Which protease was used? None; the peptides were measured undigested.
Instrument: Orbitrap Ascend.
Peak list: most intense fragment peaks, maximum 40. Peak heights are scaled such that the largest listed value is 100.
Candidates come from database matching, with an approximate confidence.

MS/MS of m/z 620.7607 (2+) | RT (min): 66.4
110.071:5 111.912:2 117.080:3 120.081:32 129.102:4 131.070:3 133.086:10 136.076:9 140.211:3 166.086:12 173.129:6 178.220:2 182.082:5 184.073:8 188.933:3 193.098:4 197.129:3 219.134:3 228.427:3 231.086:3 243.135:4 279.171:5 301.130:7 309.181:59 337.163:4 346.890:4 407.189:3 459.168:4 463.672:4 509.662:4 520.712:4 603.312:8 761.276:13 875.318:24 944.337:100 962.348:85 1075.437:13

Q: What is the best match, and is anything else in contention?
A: YHDDTENSLF - 99%

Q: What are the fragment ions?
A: {"immonium H": 110.071, "immonium F": 120.081, "immonium Y": 136.076, "y1": 166.086, "y2": 279.171, "b2": 301.130, "b6": 761.276, "b7": 875.318, "b8-H2O": 944.337, "b8": 962.348, "b9": 1075.437}

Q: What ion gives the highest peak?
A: The ion b8-H2O gives the peak at m/z 944.337; it corresponds to the first 8 residues (YHDDTENS), charge 1+ after loss of water.

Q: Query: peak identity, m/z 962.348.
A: What appears at m/z 962.348 is b8, namely the first 8 residues (YHDDTENS), charge 1+.

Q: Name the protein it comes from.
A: Zinc finger SWIM domain-containing protein 6 (ZSWIM6, Q9HCJ5), residues 545 to 554.

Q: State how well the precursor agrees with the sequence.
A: Computed m/z 620.7595, giving +2.0 ppm error.